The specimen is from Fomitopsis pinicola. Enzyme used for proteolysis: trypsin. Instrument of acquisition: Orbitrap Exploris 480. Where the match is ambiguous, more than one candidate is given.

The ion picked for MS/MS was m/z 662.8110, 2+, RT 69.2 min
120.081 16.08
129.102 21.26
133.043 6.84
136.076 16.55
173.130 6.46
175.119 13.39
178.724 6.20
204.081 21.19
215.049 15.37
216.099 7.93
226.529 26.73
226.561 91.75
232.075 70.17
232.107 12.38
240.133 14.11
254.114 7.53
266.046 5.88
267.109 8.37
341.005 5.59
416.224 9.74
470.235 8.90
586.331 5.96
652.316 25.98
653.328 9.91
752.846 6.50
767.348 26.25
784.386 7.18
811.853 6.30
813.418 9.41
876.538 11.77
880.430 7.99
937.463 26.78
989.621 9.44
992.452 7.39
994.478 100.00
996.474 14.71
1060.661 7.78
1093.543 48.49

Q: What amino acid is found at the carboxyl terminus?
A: R, arginine.

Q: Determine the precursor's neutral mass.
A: Applying (m/z − 1.00728) × 2 yields 1323.607 Da.

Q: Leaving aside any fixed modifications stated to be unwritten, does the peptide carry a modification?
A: Yes: carbamidomethylation on C2 and carbamidomethylation on C9.

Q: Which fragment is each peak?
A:
immonium F 120.081
immonium C(cam) 133.043
y1 175.119
a2 204.081
b2 232.075
y5 652.316
y6 767.348
y7 880.430
y8 937.463
y9 994.478
y10 1093.543

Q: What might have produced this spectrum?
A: AC(cam)VGGLDIC(cam)FGR (almost certain, 99%)

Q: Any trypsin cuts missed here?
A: No missed cleavages.

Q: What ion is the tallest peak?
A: Ion: y9. m/z: 994.478. Corresponds to the last 9 residues (GGLDICFGR), charge 1+.

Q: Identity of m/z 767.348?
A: m/z 767.348, ion y6, the last 6 residues (DICFGR), charge 1+.

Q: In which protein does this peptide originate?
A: Phospholipase (DAEQUDRAFT_484184, A0A165MSP6, Daedalea quercina), residues 198 to 209 (not unique: other genes encoding it, 1).